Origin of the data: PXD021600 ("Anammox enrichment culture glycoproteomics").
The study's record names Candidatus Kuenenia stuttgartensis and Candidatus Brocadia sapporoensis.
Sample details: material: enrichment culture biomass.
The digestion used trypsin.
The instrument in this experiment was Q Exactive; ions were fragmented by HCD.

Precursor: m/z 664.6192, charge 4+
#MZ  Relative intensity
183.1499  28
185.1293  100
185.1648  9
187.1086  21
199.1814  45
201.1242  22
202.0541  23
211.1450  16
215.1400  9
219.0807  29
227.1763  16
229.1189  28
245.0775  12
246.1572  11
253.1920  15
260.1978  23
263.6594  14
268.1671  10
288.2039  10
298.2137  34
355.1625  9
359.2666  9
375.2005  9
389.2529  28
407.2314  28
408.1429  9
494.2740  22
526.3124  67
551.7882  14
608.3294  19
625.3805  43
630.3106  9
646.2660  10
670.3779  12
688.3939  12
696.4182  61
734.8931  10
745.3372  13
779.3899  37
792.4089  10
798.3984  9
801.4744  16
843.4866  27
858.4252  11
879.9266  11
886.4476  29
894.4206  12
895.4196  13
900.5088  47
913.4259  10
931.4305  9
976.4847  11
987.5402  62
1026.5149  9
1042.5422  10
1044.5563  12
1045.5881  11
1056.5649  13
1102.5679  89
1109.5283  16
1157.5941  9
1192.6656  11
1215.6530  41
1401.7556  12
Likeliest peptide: IAIIDGDTKEVVSVLDSGFAVHTLR
How sure: 99%
Modified residues: none; Calculated mass: 2654.4279 Da; Bonds covered: 14 of 24; Source protein: Strongly similar to cd1 nitrite reductase NirS (nirS, Q1Q4F5); Position in protein: 244-268; Stretches of unproven order: I1-A2, I4-E10, S13-V14, L24-R25
Peaks accounted for:
185.1293 b2
1102.5679 y10
526.3124 y4
987.5402 y9
696.4182 y6
900.5088 y8
199.1814 int II-CO
625.3805 y5
1215.6530 y11
298.2137 b3
389.2529 y3
229.1189 int ID
843.4866 y7
201.1242 int ID-CO
494.2740 y9++
187.1086 int VS
608.3294 y11++
227.1763 int II
263.6594 y4++
551.7882 y10++
1056.5649 b10
1401.7556 y13
288.2039 y2
215.1400 int TL